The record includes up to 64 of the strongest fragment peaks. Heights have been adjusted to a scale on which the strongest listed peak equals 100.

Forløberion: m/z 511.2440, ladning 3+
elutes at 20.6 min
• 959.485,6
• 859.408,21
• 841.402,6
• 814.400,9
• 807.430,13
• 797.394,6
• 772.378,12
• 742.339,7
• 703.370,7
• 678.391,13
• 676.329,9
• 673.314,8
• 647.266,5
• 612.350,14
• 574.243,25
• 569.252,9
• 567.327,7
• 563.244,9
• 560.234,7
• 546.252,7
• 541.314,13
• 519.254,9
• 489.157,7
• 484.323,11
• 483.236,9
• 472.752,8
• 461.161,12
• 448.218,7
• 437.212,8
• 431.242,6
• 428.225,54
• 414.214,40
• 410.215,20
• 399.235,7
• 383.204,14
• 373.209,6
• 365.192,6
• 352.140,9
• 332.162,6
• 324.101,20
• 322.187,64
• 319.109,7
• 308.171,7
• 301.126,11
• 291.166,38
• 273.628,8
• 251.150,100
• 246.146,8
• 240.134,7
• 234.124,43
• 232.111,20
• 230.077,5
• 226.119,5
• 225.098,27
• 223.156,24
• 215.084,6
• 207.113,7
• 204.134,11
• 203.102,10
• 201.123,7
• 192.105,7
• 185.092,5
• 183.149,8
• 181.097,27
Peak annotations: no assignments
Best hit: not identified

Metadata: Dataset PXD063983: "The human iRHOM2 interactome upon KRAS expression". The sample was taken from Homo sapiens. Sample details: material: cells (anti-HA immunoprecipitate); genotype: HA-iRhom2 wild type; treatment: KRAS G12V expression; medium: DMEM high glucose with 10% FBS; extract: anti-HA pull-down, on-bead tryptic digest. The digest was prepared with trypsin. For these measurements the instrument was Q Exactive and fragmentation was done by HCD.